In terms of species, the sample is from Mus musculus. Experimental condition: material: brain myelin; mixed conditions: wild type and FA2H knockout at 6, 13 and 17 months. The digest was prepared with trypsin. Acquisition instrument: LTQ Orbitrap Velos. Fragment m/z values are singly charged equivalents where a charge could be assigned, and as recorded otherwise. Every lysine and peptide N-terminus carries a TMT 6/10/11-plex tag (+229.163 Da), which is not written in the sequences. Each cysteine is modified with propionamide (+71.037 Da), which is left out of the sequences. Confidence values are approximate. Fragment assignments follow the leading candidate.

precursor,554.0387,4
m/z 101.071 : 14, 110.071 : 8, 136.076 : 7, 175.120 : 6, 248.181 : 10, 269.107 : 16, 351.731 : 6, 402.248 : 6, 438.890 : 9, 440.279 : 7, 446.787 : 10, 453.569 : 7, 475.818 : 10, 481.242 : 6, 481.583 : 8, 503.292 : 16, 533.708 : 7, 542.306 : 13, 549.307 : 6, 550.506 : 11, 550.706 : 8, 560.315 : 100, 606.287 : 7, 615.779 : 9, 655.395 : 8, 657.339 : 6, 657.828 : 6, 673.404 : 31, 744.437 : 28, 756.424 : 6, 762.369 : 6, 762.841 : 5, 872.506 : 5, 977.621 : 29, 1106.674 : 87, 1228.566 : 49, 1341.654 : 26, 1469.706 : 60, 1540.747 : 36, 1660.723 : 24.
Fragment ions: 175.120 y1, 402.248 y3, 503.292 y4, 560.315 y5, 673.404 y6, 744.437 y7, 872.506 y8, 1228.566 b8, 1341.654 b9, 1469.706 b10, 1540.747 b11, 542.306 y5-18, 655.395 y6-18, 762.369 b11-17^2, 101.071 Q immonium, 110.071 H immonium
Proposed peptide: MHTTFEHDIQALGTQVR
Assignment confidence: 99%
Alternative assignments: -
PTMs: only the fixed ones | Formula: C93[13C]4H154N27[15N]O29S | Monoisotopic mass: 2212.1262 Da | Precursor error: -0.2 ppm | Share of listed intensity explained: 57% | Bond coverage: 8 of 16 | Observed mass: 2212.126 Da